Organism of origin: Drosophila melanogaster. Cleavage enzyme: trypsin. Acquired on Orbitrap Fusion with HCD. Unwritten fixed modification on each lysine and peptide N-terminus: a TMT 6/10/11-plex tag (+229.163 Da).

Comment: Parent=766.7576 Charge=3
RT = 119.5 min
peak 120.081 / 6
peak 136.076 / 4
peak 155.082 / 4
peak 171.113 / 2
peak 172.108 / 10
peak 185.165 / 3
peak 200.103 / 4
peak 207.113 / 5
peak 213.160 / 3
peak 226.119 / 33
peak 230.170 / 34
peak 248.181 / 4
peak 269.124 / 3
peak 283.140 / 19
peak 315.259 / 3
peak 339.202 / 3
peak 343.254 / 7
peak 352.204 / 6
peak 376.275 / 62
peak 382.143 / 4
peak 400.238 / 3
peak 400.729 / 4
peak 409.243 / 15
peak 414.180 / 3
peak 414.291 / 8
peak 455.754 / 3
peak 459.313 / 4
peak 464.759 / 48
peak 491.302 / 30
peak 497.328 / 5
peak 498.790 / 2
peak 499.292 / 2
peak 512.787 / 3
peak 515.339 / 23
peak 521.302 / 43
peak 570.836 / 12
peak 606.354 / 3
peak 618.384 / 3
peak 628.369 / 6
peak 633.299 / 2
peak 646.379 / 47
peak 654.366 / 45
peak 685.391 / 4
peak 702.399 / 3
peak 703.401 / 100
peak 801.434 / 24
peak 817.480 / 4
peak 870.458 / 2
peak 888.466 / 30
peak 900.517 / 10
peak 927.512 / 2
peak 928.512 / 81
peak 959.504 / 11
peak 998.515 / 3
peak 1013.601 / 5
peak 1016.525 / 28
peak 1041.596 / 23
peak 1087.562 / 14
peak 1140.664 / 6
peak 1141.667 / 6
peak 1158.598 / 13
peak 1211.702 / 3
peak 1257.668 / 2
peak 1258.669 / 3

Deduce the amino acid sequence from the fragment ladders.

Precursor m/z 766.7576, charge 3+, neutral mass 2297.251 Da.

The y series goes from the C-terminus, and its starting value is water plus a proton (19.018):
y1 376.275: +357.257 = K(+229.16)
y2 491.302: +115.027 = D
y3 654.366: +163.064 = Y
y4 801.434: +147.068 = F
y5 888.466: +87.032 = S
y6 959.504: +71.038 = A
y7 1016.525: +57.021 = G
y8 1087.562: +71.037 = A
y9 1158.598: +71.036 = A
y10 1257.668: +99.070 = V
Gap from the last y ion to MH+: 1040.59 = an unresolved gap

b ladder, starting at 1.007 for a proton, read from the N-terminus:
b1 343.254: +342.247 = L/I with the terminal +229.16
b2 414.291: +71.037 = A
b3 515.339: +101.048 = T
b4 646.379: +131.040 = M
b5 703.401: +57.022 = G
b7 928.512: +225.111 = possibly P + Q (order not shown)
b8 1041.596: +113.084 = L/I
b9 1140.664: +99.068 = V
b10 1211.702: +71.038 = A

Partial sequence: LATMG{225.111}LVAAGASFYDK. L is written for L/I.

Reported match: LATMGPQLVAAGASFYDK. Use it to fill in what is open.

- PQ: calculated 225.111, observed 225.111
The whole peptide comes to 2297.250 Da, against 2297.251 measured.

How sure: 99%
Annotated peaks: b5 at 703.401; b7 at 928.512; y1 at 376.275; b4 at 646.379; y3 at 654.366; whole tag at 230.170; internal PQ at 226.119; y2 at 491.302; y5 at 888.466; y7 at 1016.525; y4 at 801.434; b3 at 515.339; b8 at 1041.596; internal GPQ at 283.140; y8 at 1087.562; y9 at 1158.598; y6 at 959.504; a7 at 900.517; b2 at 414.291; b1 at 343.254; imm. F at 120.081; b4-18 at 628.369; b9 13C at 1141.667; b9 at 1140.664; a8 at 1013.601; b3-18 at 497.328; internal GP at 155.082; internal AAG at 200.103; b5-18 at 685.391; imm. Y at 136.076; a4 at 618.384; y7-18 at 998.515; internal PQL at 339.202; internal MGPQ at 414.180; b10 at 1211.702; y10 13C at 1258.669; internal LV at 213.160; a1 at 315.259; internal LV-28 at 185.165; y10 at 1257.668; y5-18 at 870.458; internal VA at 171.113